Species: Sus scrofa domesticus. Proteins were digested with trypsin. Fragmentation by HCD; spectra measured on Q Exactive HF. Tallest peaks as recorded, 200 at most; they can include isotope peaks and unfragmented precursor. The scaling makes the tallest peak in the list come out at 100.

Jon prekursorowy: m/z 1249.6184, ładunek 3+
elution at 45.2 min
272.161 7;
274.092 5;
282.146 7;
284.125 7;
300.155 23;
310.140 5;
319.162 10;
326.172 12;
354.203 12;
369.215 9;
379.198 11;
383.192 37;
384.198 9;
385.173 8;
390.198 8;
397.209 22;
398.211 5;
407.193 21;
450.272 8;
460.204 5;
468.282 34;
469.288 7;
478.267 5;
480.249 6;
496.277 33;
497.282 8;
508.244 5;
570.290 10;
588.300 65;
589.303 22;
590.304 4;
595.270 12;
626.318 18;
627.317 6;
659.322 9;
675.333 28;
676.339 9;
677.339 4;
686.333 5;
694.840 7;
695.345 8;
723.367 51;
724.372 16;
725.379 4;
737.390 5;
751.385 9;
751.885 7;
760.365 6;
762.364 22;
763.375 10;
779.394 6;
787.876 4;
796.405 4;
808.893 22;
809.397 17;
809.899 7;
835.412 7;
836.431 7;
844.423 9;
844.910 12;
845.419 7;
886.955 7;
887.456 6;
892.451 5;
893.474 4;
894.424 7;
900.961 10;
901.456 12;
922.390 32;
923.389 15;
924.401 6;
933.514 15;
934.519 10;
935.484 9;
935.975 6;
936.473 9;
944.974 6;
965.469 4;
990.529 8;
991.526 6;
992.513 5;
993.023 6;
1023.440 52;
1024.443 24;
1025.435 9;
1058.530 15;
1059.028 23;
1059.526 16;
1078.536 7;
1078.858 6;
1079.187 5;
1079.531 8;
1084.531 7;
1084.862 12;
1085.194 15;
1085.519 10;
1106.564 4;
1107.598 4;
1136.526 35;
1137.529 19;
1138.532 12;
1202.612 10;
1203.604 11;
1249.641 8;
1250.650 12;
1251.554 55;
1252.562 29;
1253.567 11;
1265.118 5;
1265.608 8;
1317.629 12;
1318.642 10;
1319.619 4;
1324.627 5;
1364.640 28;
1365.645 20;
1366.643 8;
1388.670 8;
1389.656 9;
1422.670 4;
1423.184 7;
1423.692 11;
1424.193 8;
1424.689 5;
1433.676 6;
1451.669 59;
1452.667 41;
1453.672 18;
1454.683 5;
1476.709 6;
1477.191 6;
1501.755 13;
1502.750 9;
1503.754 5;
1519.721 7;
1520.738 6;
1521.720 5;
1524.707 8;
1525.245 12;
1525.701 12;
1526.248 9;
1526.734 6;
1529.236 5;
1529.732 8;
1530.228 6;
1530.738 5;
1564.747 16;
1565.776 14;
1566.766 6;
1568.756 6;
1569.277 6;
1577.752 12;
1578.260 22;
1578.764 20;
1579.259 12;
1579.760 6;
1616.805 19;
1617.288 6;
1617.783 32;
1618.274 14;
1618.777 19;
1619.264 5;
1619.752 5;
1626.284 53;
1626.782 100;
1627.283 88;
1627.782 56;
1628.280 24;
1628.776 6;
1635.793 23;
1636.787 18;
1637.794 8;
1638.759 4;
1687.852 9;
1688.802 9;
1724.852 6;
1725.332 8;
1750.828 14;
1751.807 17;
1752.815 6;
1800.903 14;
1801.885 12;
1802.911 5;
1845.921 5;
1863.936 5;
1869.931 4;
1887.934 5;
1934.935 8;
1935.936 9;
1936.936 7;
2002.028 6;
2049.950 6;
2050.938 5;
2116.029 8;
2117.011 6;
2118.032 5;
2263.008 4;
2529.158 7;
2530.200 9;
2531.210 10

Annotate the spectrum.
a3 = 272.161, b3-H2O = 282.146, b3 = 300.155, internal PPD = 310.140, y3 = 319.162, a4 = 369.215, b4-H2O = 379.198, internal LGPD = 383.192, internal LGPD iso1 = 384.198, internal PTAD = 385.173, y4 = 390.198, b4 = 397.209, b4 iso1 = 398.211, internal PPPD = 407.193, a5 = 468.282, a5 iso1 = 469.288, b5-H2O = 478.267, internal PLGPD = 480.249, b5 = 496.277, b5 iso1 = 497.282, internal PPPDT = 508.244, y6-H2O = 570.290, y6 = 588.300, y6 iso1 = 589.303, y6 iso2 = 590.304, internal PPPDTS = 595.270, internal PPDTSK = 626.318, internal PPDTSK iso1 = 627.317, y7 = 675.333, y7 iso1 = 676.339, y7 iso2 = 677.339, y8 = 762.364, y9 = 922.390, y9 iso1 = 923.389, y10 = 1023.440, y10 iso1 = 1024.443, y11 = 1136.526, y11 iso1 = 1137.529, y11 iso2 = 1138.532, y12 = 1251.554, y12 iso1 = 1252.562, y12 iso2 = 1253.567, y25^2+ = 1265.118, y13 = 1364.640, y13 iso1 = 1365.645, y13 iso2 = 1366.643, y14 = 1451.669, y14 iso1 = 1452.667, y14 iso2 = 1453.672, y14 iso3 = 1454.683, y30^2+ = 1529.236, y30^2+ iso1 = 1529.732, y30^2+ iso2 = 1530.228, y30^2+ iso3 = 1530.738, y15 = 1564.747, y31-H2O^2+ = 1568.756, y31^2+ = 1577.752, y31^2+ iso1 = 1578.260, y31^2+ iso2 = 1578.764, y31^2+ iso3 = 1579.259, y16-H2O = 1617.783, y16-H2O iso1 = 1618.777, y32^2+ = 1626.284, y32^2+ iso1 = 1626.782, y32^2+ iso2 = 1627.283, y32^2+ iso3 = 1627.782, y16 = 1635.793, y16 iso1 = 1636.787, y16 iso2 = 1637.794, y17 = 1750.828, y19 = 1934.935, y19 iso1 = 1935.936, y19 iso2 = 1936.936, y20 = 2049.950, y20 iso1 = 2050.938

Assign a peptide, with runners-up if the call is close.
EGIPVPPPDTSKPLGPDDAIDALSLDLTC[Carbamidomethyl]SSPTADGK (prob. 99%)

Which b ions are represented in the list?
b3, b4 and b5.

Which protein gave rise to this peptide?
Calpastatin (CAST, P12675), residues 214 to 250 (shared; other genes: 23).

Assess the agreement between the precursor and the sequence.
A theoretical m/z of 1249.6154 puts the error at +2.4 ppm.

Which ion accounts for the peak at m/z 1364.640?
The peak at m/z 1364.640 comes from y13, that is, the last 13 residues (LDLTCSSPTADGK), charge 1+.